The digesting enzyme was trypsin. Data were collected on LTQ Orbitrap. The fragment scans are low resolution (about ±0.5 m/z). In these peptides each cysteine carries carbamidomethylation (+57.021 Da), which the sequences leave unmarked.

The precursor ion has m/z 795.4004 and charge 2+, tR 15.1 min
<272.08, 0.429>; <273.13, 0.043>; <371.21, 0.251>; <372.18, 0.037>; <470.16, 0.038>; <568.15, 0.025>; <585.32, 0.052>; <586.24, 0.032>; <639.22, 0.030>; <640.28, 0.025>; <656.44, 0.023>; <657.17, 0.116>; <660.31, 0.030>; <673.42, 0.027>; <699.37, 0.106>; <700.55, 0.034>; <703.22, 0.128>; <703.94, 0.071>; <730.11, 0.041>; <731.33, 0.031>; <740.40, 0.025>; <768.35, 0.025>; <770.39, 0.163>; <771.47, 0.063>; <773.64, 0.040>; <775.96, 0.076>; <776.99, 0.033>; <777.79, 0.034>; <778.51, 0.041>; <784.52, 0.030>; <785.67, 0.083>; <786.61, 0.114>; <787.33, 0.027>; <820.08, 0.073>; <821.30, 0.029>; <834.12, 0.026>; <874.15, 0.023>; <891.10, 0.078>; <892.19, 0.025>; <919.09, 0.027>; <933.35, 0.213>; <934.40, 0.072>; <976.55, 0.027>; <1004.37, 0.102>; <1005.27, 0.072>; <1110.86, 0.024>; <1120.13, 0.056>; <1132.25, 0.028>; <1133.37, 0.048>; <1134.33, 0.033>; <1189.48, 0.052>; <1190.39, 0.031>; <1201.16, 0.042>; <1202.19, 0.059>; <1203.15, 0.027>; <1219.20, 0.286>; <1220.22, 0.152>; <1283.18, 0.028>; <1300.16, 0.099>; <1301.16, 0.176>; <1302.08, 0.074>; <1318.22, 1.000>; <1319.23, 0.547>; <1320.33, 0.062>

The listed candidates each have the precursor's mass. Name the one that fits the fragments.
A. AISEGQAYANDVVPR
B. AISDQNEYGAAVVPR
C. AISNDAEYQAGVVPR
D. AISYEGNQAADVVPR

AISEGQAYANDVVPR, option A.

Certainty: very high, 99%
What each peak is:
  272.08 y2 or b3
  371.21 y3
  372.18 y3 M+1
  470.16 y4
  585.32 y5
  639.22 b7-H2O
  657.17 b7
  699.37 y6
  700.55 y6 M+1
  703.22 y13++
  770.39 y7
  771.47 y7 M+1
  933.35 y8
  934.40 y8 M+1
  1004.37 y9
  1189.48 y11
  1190.39 y11 M+1
  1219.20 b12
  1220.22 b12 M+1
  1318.22 y12
  1319.23 y12 M+1